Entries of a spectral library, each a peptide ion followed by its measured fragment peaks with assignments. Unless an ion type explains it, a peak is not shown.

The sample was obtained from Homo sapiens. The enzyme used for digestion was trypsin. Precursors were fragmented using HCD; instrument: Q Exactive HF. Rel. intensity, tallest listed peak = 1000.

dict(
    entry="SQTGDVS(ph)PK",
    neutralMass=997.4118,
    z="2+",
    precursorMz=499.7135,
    peaks=[(129.103, 312, "y1-H2O"), (130.087, 59, "y1-NH3"), (147.113, 99, "y1"), (188.103, 62, "a2"), (198.088, 47, "b2-H2O"), (199.072, 188, "b2-NH3"), (216.098, 1000, "b2"), (226.155, 56, "y2-H2O"), (244.166, 277, "y2"), (300.120, 37, "b3-NH3"), (313.187, 57, "y3-H3PO4"), (317.146, 92, "b3"), (411.165, 89, "y3"), (412.256, 184, "y4-H3PO4"), (447.192, 45, "y8-H2O²⁺"), (490.709, 90, "precursor-H2O²⁺"), (510.233, 82, "y4"), (527.283, 46, "y5-H3PO4"), (584.305, 280, "y6-H3PO4"), (625.259, 60, "y5"), (682.282, 314, "y6"), (685.353, 966, "y7-H3PO4"), (765.319, 70, "y7-H2O"), (783.330, 782, "y7"), (894.360, 80, "y8-NH3")]
)
Est. probability: 99%